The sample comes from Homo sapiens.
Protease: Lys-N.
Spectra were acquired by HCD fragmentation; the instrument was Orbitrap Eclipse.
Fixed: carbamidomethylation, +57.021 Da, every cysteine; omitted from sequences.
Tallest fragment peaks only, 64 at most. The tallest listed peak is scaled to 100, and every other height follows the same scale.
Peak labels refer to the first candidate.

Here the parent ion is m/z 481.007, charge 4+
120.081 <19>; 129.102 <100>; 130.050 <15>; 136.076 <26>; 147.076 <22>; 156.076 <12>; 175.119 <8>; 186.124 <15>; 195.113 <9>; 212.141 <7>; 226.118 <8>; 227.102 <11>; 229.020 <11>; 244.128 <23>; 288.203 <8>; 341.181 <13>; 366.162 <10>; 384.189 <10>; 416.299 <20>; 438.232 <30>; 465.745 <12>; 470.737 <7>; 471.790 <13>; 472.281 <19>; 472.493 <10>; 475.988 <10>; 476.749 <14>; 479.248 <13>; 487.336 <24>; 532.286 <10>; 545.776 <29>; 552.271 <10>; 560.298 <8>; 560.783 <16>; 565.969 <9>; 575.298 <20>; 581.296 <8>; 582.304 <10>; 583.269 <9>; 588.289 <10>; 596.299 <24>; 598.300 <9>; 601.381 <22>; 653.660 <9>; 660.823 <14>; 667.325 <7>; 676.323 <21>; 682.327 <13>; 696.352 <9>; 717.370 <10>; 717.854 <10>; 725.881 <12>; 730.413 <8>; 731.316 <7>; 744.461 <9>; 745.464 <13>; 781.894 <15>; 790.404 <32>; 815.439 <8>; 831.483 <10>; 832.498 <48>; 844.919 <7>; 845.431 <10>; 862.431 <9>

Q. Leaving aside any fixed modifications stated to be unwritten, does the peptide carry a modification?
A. Nope.

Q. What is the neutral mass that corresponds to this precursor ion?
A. Taking the proton mass 1.00728 off the m/z and then multiplying by 4 gives 1919.999 Da.

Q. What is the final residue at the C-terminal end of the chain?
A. That is lysine (K).

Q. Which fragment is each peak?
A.
129.10 → y1-H2O
136.08 → imm(Y)
226.12 → b2-NH3
416.30 → y3
470.74 → b8-NH3^2+
476.75 → p-NH3^4+
479.25 → b8^2+
487.34 → y4
552.27 → b9-NH3^2+
560.30 → y14^3+
560.78 → b9^2+
596.30 → b10^2+
598.30 → y15^3+
601.38 → y5
660.82 → b11^2+
717.37 → y12-NH3^2+
717.85 → b12^2+
725.88 → y12^2+
730.41 → y6
781.89 → y13-NH3^2+
790.40 → y13^2+

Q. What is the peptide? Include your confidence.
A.
1. KNVECARVYAENAIRK	0.99

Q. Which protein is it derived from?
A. Charged multivesicular body protein 1a (CHMP1A, Q9HD42), residues 40 to 55.

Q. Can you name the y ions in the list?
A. y3, y4, y5, y6, y12, y13, y14 and y15.

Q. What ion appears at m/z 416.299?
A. The annotation at m/z 416.299 is y3, which stands for the last 3 residues (IRK), charge 1+.

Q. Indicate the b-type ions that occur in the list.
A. b8, b9, b10, b11 and b12.